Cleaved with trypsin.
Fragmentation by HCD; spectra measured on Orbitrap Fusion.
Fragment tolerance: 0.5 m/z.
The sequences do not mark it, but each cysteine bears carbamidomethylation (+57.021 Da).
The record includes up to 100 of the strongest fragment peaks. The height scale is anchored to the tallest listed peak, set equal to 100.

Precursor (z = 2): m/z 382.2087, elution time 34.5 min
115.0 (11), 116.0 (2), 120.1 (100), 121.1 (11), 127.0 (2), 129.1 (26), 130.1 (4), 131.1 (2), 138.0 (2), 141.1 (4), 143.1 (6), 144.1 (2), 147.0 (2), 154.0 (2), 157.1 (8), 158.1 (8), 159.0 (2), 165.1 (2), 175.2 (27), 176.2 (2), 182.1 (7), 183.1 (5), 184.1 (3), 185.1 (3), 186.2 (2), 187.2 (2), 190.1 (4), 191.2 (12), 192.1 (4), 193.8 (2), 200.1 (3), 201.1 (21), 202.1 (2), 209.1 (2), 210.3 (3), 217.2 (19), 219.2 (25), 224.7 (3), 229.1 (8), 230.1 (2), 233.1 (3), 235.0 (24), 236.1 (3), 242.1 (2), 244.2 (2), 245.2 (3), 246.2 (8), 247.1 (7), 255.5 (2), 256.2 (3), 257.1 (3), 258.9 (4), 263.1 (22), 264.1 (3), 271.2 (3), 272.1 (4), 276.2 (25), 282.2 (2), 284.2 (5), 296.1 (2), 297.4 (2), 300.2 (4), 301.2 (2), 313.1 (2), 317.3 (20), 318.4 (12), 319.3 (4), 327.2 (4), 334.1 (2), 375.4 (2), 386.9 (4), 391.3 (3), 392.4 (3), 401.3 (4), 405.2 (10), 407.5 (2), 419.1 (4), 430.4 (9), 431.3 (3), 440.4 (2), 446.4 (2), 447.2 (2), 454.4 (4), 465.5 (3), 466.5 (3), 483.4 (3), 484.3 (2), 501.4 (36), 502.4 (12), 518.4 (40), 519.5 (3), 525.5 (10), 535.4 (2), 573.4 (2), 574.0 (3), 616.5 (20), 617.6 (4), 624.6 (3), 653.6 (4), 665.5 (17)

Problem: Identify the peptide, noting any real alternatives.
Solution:
#1 FDALAAR: near certain

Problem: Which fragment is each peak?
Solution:
mz,ion
518.4,b5
501.4,y5
175.2,y1
263.1,b2
616.5,y6
317.3,y3
502.4,y5+i
430.4,y4
157.1,y1-H2O
246.2,y2
617.6,y6+i
519.5,b5+i
431.3,y4+i
245.2,b2-H2O

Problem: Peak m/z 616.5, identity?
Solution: Peak m/z 616.5 -> y6: the last 6 residues (DALAAR), charge 1+.

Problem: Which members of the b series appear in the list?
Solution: b2 and b5.

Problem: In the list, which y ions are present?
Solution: y1, y2, y3, y4, y5 and y6.

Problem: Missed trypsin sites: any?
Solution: None.